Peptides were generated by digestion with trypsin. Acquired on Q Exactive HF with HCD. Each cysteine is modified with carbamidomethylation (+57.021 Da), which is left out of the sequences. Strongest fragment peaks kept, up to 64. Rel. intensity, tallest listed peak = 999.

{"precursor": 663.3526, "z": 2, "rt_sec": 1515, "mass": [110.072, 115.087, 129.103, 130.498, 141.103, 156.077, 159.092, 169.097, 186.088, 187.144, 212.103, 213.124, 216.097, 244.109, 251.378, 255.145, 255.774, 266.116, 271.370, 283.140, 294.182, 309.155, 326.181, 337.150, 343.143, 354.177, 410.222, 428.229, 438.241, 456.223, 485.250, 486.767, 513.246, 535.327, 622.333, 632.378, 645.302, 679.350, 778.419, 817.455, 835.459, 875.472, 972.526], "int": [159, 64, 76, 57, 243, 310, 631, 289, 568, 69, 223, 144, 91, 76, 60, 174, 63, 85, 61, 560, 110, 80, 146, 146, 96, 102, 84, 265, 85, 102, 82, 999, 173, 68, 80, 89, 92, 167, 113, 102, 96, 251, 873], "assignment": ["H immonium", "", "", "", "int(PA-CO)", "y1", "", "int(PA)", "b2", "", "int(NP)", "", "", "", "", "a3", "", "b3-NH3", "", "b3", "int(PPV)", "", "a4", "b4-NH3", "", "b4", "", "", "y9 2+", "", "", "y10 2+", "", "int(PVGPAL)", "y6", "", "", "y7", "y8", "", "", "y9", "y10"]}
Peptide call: ANPAPPVGPALGQH - firm, 99%
Modified residues: none; Elemental formula: C59H92N18O17; Calculated mass: 1324.6888 Da; Precursor mass error: +1.4 ppm; Matched intensity: 68%; Observed mass: 1324.691 Da; Residues whose order the peaks leave open: A1-N2, P9-Q13